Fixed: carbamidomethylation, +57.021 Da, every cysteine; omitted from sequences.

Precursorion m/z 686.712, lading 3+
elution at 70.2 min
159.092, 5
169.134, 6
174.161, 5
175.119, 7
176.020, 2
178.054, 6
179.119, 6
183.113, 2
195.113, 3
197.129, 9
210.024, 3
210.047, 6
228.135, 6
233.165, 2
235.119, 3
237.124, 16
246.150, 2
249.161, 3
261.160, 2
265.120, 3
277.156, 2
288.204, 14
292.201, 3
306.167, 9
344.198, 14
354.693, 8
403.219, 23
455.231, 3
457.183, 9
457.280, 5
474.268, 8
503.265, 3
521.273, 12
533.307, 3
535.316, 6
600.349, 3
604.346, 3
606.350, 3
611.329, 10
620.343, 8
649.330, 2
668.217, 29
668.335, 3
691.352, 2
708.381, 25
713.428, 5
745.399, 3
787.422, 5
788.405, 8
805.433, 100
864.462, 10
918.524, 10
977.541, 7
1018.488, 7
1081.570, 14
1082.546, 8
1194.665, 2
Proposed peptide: TYKQPVFIYIPPHGELR [99%]
Modified residues: none; Molecular formula: C99H148N24O24; Theoretical neutral mass: 2057.1098 Da; Intensity explained: 70%; Precursor neutral mass: 2057.114 Da; Residues the ladder does not order: T1-Y2, K3-Q4, P5-F7, G14-E15
Labelled peaks: {"int PV-28": 169.134, "y1": 175.119, "int PP": 195.113, "int PV": 197.129, "int FI-28": 233.165, "int PH": 235.119, "a2": 237.124, "int IY-28": 249.161, "int FI": 261.160, "b2": 265.120, "int IY": 277.156, "y2": 288.204, "y5^2": 306.167, "int PVF": 344.198, "y6^2": 354.693, "y7^2": 403.219, "int PVFI": 457.280, "y4": 474.268, "b4-18": 503.265, "b4": 521.273, "y5": 611.329, "int PVFIY": 620.343, "y6-17": 691.352, "y6": 708.381, "y7-18": 787.422, "y7-17": 788.405, "y7": 805.433, "b7": 864.462, "y8": 918.524, "b8": 977.541, "y10": 1194.665}

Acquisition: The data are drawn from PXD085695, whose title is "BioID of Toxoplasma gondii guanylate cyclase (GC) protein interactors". organism=Toxoplasma gondii RH. The sample: strain: RH; material: tachyzoites (purified from human foreskin fibroblasts); treatment: biotin 160 µM; time: 18 h; medium: D10 medium on human foreskin fibroblasts; extract: streptavidin pull-down of biotinylated proteins, on-bead trypsin digest. Cleaved with trypsin. Spectra were acquired on Q Exactive.